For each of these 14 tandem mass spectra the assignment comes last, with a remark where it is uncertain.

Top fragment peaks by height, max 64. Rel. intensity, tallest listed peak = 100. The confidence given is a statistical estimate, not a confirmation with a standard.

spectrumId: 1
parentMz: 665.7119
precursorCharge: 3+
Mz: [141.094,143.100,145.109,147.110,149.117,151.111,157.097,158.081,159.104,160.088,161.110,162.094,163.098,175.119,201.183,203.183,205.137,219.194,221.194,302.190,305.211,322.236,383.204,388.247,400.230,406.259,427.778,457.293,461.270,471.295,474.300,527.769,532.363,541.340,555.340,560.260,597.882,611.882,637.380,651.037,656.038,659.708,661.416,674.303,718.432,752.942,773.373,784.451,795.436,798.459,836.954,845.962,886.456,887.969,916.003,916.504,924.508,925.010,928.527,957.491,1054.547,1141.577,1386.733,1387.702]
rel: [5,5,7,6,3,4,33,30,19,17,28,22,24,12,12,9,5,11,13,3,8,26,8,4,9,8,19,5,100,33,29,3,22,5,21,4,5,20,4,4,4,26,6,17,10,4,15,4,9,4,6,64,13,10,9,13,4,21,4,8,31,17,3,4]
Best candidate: no peptide assigned

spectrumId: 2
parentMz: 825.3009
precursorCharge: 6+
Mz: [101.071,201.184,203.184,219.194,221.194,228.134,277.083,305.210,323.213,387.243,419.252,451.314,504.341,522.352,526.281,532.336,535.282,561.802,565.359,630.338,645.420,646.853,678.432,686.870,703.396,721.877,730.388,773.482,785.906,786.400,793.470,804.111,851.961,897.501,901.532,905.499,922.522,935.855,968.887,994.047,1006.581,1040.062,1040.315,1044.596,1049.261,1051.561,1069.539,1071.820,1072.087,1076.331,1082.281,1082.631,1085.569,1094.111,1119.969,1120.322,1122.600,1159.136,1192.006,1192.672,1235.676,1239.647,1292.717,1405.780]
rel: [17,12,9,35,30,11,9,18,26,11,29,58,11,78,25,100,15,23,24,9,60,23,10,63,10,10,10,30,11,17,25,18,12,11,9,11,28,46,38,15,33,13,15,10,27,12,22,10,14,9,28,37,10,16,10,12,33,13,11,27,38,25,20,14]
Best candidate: (itraq8)-NILQQEDNLSEIVQLVGK(itraq8)ESLSEDQK(itraq8)VVM(ox)EVAK(itraq8) picked at isotope +1
ID confidence: 0.95
Mods: an iTRAQ 8-plex tag on the N-terminus, an iTRAQ 8-plex tag on K18, an iTRAQ 8-plex tag on K26, oxidation on M29 and an iTRAQ 8-plex tag on K33
Calculated monoisotopic mass: 4944.7404 Da
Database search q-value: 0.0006
Order not fixed by the main ion series: E6-L9, S10-E11, G17-E19, S20-L21, S22-V28, M29-V31
Peaks accounted for:
101.071 Imm-Q
228.134 internal NL
277.083 internal M(ox)E
305.210 cleaved tag
419.252 b1
451.314 y1
504.341 a2
522.352 y2
532.336 b2
645.420 b3
773.482 b4
897.501 y5
901.532 b5
935.855 y17^3+
968.887 y18^3+
994.047 y12^2+
1006.581 y19^3+
1049.261 y20^3+
1082.281 y21^3+
1094.111 y14^2+
1119.969 y22^3+
1192.006 y24^3+

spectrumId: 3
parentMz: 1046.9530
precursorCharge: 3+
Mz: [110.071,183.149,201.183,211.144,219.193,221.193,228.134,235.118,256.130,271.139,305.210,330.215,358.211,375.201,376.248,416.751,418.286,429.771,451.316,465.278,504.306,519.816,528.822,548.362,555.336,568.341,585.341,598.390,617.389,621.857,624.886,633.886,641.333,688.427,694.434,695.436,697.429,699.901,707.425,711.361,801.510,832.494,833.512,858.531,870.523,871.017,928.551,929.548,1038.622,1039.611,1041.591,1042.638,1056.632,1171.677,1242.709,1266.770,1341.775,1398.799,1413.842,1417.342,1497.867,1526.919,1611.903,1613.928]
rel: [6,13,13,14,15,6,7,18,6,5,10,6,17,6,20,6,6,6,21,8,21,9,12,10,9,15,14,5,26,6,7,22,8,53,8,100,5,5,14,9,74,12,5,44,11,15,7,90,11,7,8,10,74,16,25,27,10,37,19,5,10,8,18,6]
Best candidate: (itraq8)-AQLALGPTPLFINVGVAELPHPFK(itraq8) picked at isotope +1
ID confidence: 0.99
Mods: an iTRAQ 8-plex tag on the N-terminus and an iTRAQ 8-plex tag on K24
Calculated monoisotopic mass: 3136.8262 Da
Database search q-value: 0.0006
Order not fixed by the main ion series: P7-T8, P9-L10
Peaks accounted for:
110.071 Imm-H
183.149 internal PL-CO
211.144 internal PL
228.134 internal IN
235.118 internal PH
256.130 internal GPT
271.139 internal NVG
305.210 cleaved tag
358.211 internal PLF
375.201 internal FIN
376.248 b1
416.751 y4^2+
451.316 y1
465.278 y5^2+
504.306 b2
585.341 internal PLFIN
598.390 y2
617.389 b3
621.857 y8^2+
688.427 b4
695.436 y3
699.901 y10^2+
801.510 b5
832.494 y4
858.531 b6
929.548 y5
1038.622 b8-H2O
1039.611 b8-NH3
1042.638 y6
1056.632 b8
1171.677 y7
1242.709 y8
1266.770 b10
1341.775 y9
1398.799 y10
1413.842 b11
1497.867 y11
1526.919 b12
1611.903 y12

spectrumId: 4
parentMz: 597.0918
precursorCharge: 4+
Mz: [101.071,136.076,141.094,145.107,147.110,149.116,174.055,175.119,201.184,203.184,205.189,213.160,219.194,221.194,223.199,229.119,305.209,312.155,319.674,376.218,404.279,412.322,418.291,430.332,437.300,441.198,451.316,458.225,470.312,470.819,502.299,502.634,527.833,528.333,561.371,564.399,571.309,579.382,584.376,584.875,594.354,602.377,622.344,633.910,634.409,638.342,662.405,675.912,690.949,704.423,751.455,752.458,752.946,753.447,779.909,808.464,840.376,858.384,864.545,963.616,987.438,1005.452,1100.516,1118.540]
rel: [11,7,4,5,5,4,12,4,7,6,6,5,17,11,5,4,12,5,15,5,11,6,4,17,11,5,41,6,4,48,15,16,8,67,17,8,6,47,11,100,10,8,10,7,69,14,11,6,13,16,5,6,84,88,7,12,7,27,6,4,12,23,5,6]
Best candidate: QTVEIDGDFLVLDGK(itraq8)K(itraq8)
ID confidence: 0.99
Mods: an iTRAQ 8-plex tag on K15 and an iTRAQ 8-plex tag on K16
Calculated monoisotopic mass: 2384.3412 Da
Order not fixed by the main ion series: Q1-E4, D6-D8, G14-K15
Peaks accounted for:
101.071 a1
213.160 internal LV
229.119 internal VE
305.209 cleaved tag
312.155 b3-NH3
441.198 b4-NH3
451.316 y1
458.225 b4
470.819 y3^2+
528.333 y4^2+
571.309 b5
584.875 y5^2+
634.409 y6^2+
690.949 y7^2+
840.376 b8-H2O
858.384 b8
987.438 b9-H2O
1005.452 b9
1100.516 b10-H2O
1118.540 b10

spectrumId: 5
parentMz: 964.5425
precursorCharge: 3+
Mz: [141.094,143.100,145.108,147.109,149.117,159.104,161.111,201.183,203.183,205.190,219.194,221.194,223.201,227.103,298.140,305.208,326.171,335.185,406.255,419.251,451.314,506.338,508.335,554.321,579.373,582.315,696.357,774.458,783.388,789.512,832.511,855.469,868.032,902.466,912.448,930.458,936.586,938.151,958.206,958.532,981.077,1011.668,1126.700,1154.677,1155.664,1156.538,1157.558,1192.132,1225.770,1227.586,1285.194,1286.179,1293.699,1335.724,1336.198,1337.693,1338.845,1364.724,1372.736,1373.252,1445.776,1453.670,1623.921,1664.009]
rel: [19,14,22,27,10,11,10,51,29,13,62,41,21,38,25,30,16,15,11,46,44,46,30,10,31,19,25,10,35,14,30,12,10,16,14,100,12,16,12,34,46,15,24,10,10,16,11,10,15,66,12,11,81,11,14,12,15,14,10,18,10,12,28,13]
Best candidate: (itraq8)-NYNSFPEAPEVLVDK(itraq8)AGK(itraq8) picked at isotope +1
ID confidence: 0.99
Mods: an iTRAQ 8-plex tag on the N-terminus, an iTRAQ 8-plex tag on K15 and an iTRAQ 8-plex tag on K18
Calculated monoisotopic mass: 2889.6004 Da
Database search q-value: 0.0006
Order not fixed by the main ion series: P6-E7, P9-E10
Peaks accounted for:
227.103 internal PE
298.140 internal PEA
305.208 cleaved tag
326.171 internal PEV
419.251 b1
451.314 y1
506.338 y4^2+
508.335 y2
554.321 a2
579.373 y3
582.315 b2
696.357 b3
783.388 b4
832.511 y10^2+
868.032 y11^2+
902.466 a5
912.448 b5-H2O
930.458 b5
958.206 parent-H2O^3+
958.532 parent-NH3^3+
981.077 y13^2+
1011.668 y4
1126.700 y5
1156.538 b7
1192.132 b16^2+
1225.770 y6
1227.586 b8
1338.845 y7
1453.670 b10
1664.009 y10

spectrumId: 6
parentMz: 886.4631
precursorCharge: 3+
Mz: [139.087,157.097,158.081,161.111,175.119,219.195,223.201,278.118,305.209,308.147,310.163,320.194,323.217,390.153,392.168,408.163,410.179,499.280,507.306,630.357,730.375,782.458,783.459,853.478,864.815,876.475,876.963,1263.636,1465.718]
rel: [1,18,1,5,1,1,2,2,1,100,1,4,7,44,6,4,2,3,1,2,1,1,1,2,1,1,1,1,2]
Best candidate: (itraq8)-GGTALGSSSSAADATAYTPLSPAAAR picked at isotope +2
ID confidence: 0.60
Peaks accounted for:
175.119 y1
782.458 y8
783.459 y8 M+1

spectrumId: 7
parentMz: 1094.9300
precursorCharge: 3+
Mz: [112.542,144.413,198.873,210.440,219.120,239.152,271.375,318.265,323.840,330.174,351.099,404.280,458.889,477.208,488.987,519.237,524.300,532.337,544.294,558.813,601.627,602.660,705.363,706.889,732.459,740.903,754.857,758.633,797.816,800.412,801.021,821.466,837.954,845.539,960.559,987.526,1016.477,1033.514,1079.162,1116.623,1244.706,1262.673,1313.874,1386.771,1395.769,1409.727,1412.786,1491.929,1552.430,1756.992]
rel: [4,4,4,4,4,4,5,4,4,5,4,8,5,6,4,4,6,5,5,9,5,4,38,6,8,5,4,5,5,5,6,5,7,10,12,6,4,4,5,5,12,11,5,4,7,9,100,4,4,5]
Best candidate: (itraq8)-VQSLLDSSQM(ox)VFTIPAGSITVAQTQALR picked at isotope +1
ID confidence: 0.90
Mods: an iTRAQ 8-plex tag on the N-terminus and oxidation on M10
Calculated monoisotopic mass: 3280.7644 Da
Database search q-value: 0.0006
Order not fixed by the main ion series: S3-L4, S7-Q9, V11-I14, P15-A16, G17-R28
Peaks accounted for:
404.280 b1
532.337 b2
706.889 y14^2+
732.459 b4
845.539 b5
960.559 b6
1116.623 b8-H2O
1244.706 y12
1262.673 b9
1395.769 y14-NH3
1409.727 b10
1412.786 y14
1756.992 y17-NH3

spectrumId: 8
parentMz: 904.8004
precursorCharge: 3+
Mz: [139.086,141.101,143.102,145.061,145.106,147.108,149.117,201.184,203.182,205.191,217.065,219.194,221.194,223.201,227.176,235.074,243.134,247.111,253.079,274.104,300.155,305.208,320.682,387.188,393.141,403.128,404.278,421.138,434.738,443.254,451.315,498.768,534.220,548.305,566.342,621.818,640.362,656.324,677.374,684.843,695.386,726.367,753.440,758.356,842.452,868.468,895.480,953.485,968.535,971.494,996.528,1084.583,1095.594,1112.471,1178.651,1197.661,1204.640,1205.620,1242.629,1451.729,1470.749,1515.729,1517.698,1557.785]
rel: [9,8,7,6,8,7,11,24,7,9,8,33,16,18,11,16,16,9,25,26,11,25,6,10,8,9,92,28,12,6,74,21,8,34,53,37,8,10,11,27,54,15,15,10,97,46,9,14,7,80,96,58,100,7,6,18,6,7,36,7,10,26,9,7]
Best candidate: (itraq8)-VYGLDQVM(diox)SGELLEFEDK(itraq8)
ID confidence: 0.85
Mods: an iTRAQ 8-plex tag on the N-terminus, dioxidation on M8 and an iTRAQ 8-plex tag on K18
Calculated monoisotopic mass: 2711.3825 Da
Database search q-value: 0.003
Order not fixed by the main ion series: Y2-M8, S9-E11
Peaks accounted for:
145.061 internal SG
227.176 internal LL
243.134 internal EL
274.104 internal SGE
300.155 internal GEL
387.188 internal SGEL
404.278 b1
451.315 y1
566.342 y2
677.374 y3-H2O
695.386 y3
842.452 y4
953.485 y5-H2O
971.494 y5
1084.583 y6
1197.661 y7
1242.629 b8
1470.749 y10
1515.729 b11

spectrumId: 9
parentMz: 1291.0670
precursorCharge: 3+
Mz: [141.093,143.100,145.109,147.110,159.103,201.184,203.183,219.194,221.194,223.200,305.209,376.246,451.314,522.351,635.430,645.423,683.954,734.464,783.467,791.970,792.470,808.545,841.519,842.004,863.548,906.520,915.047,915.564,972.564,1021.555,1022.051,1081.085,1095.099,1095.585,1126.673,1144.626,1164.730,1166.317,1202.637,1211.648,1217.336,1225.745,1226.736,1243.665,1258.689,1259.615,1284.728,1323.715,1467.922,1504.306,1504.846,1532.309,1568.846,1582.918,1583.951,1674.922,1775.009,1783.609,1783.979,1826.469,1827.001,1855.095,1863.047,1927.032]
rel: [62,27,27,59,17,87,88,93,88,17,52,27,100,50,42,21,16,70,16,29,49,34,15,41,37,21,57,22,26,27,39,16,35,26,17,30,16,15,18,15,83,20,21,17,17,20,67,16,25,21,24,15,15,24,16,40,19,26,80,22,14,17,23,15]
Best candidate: (itraq8)-AK(itraq8)GFNVGTSLVEDDFVDTAK(itraq8)EVLAK(itraq8) picked at isotope +1
ID confidence: 0.99
Mods: an iTRAQ 8-plex tag on the N-terminus, an iTRAQ 8-plex tag on K2, an iTRAQ 8-plex tag on K20 and an iTRAQ 8-plex tag on K25
Calculated monoisotopic mass: 3869.1861 Da
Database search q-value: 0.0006
Order not fixed by the main ion series: G3-N5, G7-L10, A19-K20
Peaks accounted for:
305.209 cleaved tag
376.246 b1
451.314 y1
522.351 y2
635.430 y3
683.954 y7^2+
734.464 y8^2+
783.467 b10-H2O^2+
791.970 y9^2+
792.470 b10^2+
808.545 b2
841.519 y10^2+
842.004 b11^2+
863.548 y5
906.520 b12^2+
915.047 y11^2+
972.564 y12^2+
1021.555 b14^2+
1022.051 b14^2+ M+1
1095.099 b15^2+
1126.673 b5
1144.626 b16^2+
1225.745 b6
1243.665 b18-H2O^2+
1284.728 parent-H2O^3+
1467.922 y8
1504.306 b20^2+
1568.846 b21^2+
1583.951 b10
1674.922 b23^2+
1927.032 b13

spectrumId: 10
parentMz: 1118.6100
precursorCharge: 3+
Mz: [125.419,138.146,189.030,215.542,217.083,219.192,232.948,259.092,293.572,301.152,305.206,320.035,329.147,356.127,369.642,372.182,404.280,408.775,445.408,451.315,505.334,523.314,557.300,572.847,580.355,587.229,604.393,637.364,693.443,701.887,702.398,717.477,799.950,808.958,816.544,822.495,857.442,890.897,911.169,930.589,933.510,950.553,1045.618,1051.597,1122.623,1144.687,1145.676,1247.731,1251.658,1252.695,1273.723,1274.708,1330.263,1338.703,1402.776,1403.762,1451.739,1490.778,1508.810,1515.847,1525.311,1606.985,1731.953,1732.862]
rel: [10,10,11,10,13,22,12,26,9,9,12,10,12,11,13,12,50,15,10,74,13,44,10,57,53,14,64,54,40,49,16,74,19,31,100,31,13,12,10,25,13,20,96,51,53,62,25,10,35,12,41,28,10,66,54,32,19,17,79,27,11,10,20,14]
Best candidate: (itraq8)-VTVLVNDVEELTDIGLSEATQELEK(itraq8) picked at isotope +1
ID confidence: 0.99
Mods: an iTRAQ 8-plex tag on the N-terminus and an iTRAQ 8-plex tag on K25
Calculated monoisotopic mass: 3351.8122 Da
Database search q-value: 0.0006
Order not fixed by the main ion series: T12-D13, G15-L16
Peaks accounted for:
217.083 internal TD
259.092 internal EE
301.152 internal ATQ
329.147 internal VND
404.280 b1
451.315 y1
505.334 b2
580.355 y2
604.393 b3
693.443 y3
717.477 b4
816.544 b5
822.495 y4
930.589 b6
933.510 y5-NH3
950.553 y5
1045.618 b7
1051.597 y6
1122.623 y7
1144.687 b8
1251.658 y8
1273.723 b9
1338.703 y9
1402.776 b10
1490.778 y11-H2O
1508.810 y11
1515.847 b11
1731.953 b13

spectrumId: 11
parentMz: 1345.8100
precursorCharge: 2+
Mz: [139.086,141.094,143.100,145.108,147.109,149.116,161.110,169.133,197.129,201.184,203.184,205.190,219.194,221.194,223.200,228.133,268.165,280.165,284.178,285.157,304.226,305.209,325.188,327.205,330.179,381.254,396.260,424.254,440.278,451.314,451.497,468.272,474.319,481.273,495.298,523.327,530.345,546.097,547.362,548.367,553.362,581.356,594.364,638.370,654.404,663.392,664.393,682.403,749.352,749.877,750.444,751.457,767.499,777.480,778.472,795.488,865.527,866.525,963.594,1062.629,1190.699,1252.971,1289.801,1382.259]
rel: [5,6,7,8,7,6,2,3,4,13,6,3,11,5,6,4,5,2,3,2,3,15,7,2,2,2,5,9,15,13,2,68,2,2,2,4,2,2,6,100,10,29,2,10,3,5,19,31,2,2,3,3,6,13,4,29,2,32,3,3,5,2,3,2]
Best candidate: (itraq8)-YITLAPVAGVVGLGLNLADPK(itraq8) picked at isotope +1
ID confidence: 0.95
Mods: an iTRAQ 8-plex tag on the N-terminus and an iTRAQ 8-plex tag on K21
Calculated monoisotopic mass: 2688.6039 Da
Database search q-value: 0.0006
Order not fixed by the main ion series: P6-V7, A8-G9, V10-A18
Peaks accounted for:
169.133 internal PV-CO
197.129 internal PV
228.133 internal LN
268.165 internal APV
305.209 cleaved tag
424.254 internal PVAGV
440.278 a1
451.314 y1
468.272 b1
548.367 y2
553.362 a2
581.356 b2
654.404 a3
663.392 y3
664.393 b3-H2O
682.403 b3
750.444 y12^2+
777.480 b4-H2O
795.488 b4
866.525 b5
1062.629 b7
1190.699 b9

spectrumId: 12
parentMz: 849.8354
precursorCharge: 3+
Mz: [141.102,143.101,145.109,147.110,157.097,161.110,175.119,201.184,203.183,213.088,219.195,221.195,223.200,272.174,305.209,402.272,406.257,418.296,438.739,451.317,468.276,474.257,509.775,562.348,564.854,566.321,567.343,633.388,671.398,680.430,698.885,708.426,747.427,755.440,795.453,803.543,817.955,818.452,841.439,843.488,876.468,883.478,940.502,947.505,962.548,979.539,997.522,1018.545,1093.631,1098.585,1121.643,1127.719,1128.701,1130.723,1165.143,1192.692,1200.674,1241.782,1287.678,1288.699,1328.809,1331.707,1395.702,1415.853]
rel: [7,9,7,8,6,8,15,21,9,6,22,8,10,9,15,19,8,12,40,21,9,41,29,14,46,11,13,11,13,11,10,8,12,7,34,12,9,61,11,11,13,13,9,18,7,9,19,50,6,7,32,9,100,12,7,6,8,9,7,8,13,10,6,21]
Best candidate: (itraq8)-TGVANEAALSSLPIDK(itraq8)VPR picked at isotope +1
ID confidence: 0.99
Mods: an iTRAQ 8-plex tag on the N-terminus and an iTRAQ 8-plex tag on K16
Calculated monoisotopic mass: 2545.4689 Da
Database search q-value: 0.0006
Order not fixed by the main ion series: G2-V3, P13-D15, K16-V17
Peaks accounted for:
175.119 y1
272.174 y2
305.209 cleaved tag
402.272 y4^2+
406.257 b1
562.348 b3
564.854 y7^2+
633.388 b4
708.426 y10^2+
747.427 b5
803.543 y4
843.488 parent-H2O^3+
876.468 b6
947.505 b7
1018.545 b8
1128.701 y7
1241.782 y8
1287.678 b11-H2O
1328.809 y9
1415.853 y10

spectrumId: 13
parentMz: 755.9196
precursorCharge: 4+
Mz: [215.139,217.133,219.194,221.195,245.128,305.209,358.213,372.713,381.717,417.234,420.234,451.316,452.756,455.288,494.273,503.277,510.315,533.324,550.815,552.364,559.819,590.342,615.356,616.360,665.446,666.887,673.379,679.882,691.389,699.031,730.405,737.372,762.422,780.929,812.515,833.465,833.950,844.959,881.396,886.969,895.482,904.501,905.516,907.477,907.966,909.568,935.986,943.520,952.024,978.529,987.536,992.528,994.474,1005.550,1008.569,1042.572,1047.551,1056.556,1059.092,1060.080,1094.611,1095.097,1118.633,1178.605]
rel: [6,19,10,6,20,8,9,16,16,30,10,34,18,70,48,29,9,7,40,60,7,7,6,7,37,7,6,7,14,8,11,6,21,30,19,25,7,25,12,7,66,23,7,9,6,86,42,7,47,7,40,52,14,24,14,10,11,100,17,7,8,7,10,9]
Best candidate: (itraq8)-DIGTAAATILTQTTEGLQPFLTK(itraq8) with a sodium ion in place of a proton (+21.982 Da) (unlocalised)
ID confidence: 0.90
Peaks accounted for:
215.139 internal TI
217.133 internal PF-CO
245.128 internal PF
305.209 cleaved tag
358.213 internal PFL
420.234 b1
451.316 y1
455.288 y5^2+
510.315 y6-H2O^2+
533.324 b2
552.364 y2
590.342 b3
665.446 y3
673.379 b4-H2O
679.882 y9^2+
691.389 b4
730.405 y10^2+
762.422 b5
780.929 y11^2+
812.515 y4
833.465 b6
844.959 y12^2+
886.969 y13-NH3^2+
895.482 y13^2+
904.501 b7
909.568 y5
952.024 y14^2+
987.536 b8-H2O
1005.550 b8
1008.569 y15^2+
1059.092 y16^2+
1094.611 y17^2+
1118.633 b9

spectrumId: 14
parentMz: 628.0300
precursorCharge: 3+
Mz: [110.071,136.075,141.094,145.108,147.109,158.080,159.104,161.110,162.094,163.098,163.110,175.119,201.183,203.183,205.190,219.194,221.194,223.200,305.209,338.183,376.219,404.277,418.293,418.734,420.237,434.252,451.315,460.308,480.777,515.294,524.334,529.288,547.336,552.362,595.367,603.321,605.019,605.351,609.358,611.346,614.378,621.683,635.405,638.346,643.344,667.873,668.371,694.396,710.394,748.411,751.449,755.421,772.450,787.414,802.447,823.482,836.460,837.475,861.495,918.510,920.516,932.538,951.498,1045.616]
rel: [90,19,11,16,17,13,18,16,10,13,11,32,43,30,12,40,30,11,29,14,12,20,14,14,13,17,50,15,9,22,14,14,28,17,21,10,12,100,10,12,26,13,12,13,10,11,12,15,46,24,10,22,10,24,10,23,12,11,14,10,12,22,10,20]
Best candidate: (itraq8)-EIPGTLSQHYK(itraq8) picked at isotope +1
ID confidence: 0.85
Mods: an iTRAQ 8-plex tag on the N-terminus and an iTRAQ 8-plex tag on K11
Calculated monoisotopic mass: 1880.0617 Da
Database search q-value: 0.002
Order not fixed by the main ion series: P3-T5, L6-Q8
Peaks accounted for:
110.071 Imm-H
136.075 Imm-Y
305.209 cleaved tag
376.219 y3^2+
434.252 b1
451.315 y1
547.336 b2
614.378 y2
621.683 parent-H2O^3+
667.873 y9^2+
668.371 y9^2+ M+1
751.449 y3
802.447 b5
Further peaks fit a co-eluting peptide: (itraq8)-ISENIALHM(ox)TK(itraq8) (3+), giving y2 552.362, b4 748.411, y4 836.460, b5 861.495, b7 1045.616

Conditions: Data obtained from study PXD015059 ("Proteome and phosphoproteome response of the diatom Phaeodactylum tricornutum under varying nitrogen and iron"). The sample was taken from Phaeodactylum tricornutum. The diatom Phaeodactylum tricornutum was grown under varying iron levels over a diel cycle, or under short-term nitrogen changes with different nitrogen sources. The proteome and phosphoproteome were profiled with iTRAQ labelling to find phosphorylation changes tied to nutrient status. Protein digestion was performed with trypsin. The instrument used was LTQ Orbitrap Velos.